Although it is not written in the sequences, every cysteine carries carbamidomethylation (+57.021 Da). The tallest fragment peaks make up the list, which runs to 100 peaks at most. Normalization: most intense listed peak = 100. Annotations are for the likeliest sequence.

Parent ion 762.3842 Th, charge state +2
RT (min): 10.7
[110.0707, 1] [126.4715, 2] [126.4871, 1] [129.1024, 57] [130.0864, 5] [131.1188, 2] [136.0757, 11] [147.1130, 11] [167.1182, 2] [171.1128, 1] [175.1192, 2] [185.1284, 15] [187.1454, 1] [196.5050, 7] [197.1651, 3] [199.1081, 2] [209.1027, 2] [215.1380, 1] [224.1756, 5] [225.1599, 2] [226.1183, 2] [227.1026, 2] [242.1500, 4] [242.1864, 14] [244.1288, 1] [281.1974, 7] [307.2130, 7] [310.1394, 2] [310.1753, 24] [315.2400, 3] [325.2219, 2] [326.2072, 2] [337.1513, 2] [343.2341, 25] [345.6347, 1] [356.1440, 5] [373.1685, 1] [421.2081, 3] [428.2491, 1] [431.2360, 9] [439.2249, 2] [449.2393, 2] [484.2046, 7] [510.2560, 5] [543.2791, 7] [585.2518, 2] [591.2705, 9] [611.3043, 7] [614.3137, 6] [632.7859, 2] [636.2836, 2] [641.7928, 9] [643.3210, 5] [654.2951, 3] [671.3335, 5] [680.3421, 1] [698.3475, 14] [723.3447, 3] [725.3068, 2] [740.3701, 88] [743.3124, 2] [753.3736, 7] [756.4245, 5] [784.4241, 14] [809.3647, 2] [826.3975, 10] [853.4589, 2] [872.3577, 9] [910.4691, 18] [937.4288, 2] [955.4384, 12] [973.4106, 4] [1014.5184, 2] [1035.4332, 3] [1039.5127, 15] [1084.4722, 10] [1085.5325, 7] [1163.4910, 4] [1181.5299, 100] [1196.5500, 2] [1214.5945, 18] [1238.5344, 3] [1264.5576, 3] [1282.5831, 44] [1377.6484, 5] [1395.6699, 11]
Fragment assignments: 147.1130 = y(1), 310.1753 = y(2), 439.2249 = y(3), 510.2560 = y(4), 611.3043 = y(5), 698.3475 = y(6), 826.3975 = y(7), 955.4384 = y(8), 1084.4722 = y(9), 1181.5299 = y(10), 591.2705 = y(10)²⁺, 1282.5831 = y(11), 641.7928 = y(11)²⁺, 1395.6699 = y(12), 242.1864 = b(2), 343.2341 = b(3), 1014.5184 = b(9), 1085.5325 = b(10), 543.2791 = b(10)²⁺, 1214.5945 = b(11), 1377.6484 = b(12), 129.1024 = y(1)-H2O, 130.0864 = y(1)-NH3, 421.2081 = y(3)-H2O, 809.3647 = y(7)-NH3, 937.4288 = y(8)-H2O, 1264.5576 = y(11)-H2O, 632.7859 = y(11)-H2O²⁺, 224.1756 = b(2)-H2O, 225.1599 = b(2)-NH3, 325.2219 = b(3)-H2O, 326.2072 = b(3)-NH3, 315.2400 = a(3), 753.3736 = p-H2O²⁺, 171.1128 = internal TP-CO, 187.1454 = internal LT-CO, 199.1081 = internal TP, 215.1380 = internal LT, 227.1026 = internal PE, 356.1440 = internal PEE, 484.2046 = internal PEEQ, 136.0757 = Imm-Y
Call: KLTPEEQSTAEYK
Reliability: confident, 99%
Other candidates: none
Chemical formula: C66H106N16O25; Monoisotopic mass: 1522.7515 Da; Mass error: +1.5 ppm; Protein: HECT-type E3 ubiquitin transferase (SMACR_06263, A0A8S8ZDN5); Observed mass: 1522.754 Da; Order taken from the database: none

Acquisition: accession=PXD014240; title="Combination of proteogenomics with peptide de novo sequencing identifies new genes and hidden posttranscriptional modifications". Sample: Sordaria macrospora. Conditions of this sample: strain: R19027 (wild type); genotype: wild type; genome: PRJNA391581; material: mycelium; time: 7 days; medium: BMM liquid medium; method: trypsin digestion, pH 8. The proteins underwent trypsin digestion.